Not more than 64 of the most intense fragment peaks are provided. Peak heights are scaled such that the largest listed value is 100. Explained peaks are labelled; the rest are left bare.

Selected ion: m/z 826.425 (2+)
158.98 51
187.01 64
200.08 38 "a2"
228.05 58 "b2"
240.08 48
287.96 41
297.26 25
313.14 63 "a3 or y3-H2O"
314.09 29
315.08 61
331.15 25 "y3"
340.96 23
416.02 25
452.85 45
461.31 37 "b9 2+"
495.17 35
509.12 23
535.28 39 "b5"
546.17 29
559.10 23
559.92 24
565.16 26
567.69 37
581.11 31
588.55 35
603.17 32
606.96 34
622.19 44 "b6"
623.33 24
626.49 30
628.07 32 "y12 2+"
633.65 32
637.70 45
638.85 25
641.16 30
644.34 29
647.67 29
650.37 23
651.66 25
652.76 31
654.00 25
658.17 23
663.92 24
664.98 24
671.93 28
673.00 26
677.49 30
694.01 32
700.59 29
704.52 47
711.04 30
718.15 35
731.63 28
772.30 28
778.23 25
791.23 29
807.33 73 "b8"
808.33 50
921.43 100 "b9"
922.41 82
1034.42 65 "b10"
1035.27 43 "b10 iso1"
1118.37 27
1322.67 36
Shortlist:
#1 LNIGHSNANITGEQAL	almost certain
Chemical formula: C69H114N22O25 | Monoisotopic mass: 1650.8325 Da | Bond coverage: 8 of 15 | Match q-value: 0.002 | Neutral mass: 1650.835 Da | Residues whose order the peaks leave open: L1-N2, I3-G4, N7-A8, T11-E13, Q14-L16

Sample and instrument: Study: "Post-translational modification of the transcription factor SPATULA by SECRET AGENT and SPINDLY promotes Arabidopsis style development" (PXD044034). The origin of the sample is Arabidopsis thaliana. Recorded for this sample: material: inflorescence. Protease used: trypsin. Precursors were fragmented using HCD; instrument: Orbitrap Fusion. Low-resolution MS/MS; allow 0.5 m/z on fragment masses.